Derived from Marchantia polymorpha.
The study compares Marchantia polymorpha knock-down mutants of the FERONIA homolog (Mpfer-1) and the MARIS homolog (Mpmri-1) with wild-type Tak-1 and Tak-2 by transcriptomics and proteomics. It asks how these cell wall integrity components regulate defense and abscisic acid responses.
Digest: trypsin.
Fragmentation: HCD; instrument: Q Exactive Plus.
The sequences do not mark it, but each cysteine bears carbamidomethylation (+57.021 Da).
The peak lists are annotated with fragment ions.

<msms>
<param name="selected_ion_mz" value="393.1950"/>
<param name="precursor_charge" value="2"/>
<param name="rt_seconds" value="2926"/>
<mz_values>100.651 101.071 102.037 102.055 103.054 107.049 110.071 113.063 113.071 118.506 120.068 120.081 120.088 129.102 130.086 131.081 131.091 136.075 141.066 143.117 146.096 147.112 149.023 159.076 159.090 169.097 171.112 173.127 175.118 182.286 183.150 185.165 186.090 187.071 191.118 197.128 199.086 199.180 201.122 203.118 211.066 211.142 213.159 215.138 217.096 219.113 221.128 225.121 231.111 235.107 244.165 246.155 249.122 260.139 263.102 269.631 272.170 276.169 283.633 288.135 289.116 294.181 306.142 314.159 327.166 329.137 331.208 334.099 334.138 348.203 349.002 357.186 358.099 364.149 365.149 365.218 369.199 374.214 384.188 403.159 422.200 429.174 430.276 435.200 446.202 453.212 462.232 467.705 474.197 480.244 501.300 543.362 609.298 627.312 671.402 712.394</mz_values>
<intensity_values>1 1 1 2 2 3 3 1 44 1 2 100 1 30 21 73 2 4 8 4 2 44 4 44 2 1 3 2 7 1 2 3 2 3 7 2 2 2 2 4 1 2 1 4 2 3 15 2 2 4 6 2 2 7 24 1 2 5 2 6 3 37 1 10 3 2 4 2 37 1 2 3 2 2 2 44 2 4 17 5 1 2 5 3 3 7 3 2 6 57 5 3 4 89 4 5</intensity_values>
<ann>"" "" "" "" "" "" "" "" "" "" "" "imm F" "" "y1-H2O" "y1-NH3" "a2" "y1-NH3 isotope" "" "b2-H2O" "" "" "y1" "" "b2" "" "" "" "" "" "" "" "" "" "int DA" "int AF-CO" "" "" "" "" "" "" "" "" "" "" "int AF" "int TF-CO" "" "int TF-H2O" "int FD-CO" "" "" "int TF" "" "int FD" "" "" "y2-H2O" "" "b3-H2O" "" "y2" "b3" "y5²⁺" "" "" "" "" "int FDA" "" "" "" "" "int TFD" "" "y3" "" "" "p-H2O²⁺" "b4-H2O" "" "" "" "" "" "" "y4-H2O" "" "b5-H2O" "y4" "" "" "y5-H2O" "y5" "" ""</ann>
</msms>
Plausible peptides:
1. GTFDAFK 98%
PTMs: none; Theoretical neutral mass: 784.3756 Da; Precursor mass error: -0.1 ppm; Bond coverage: 5 of 6; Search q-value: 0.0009; Precursor neutral mass: 784.375 Da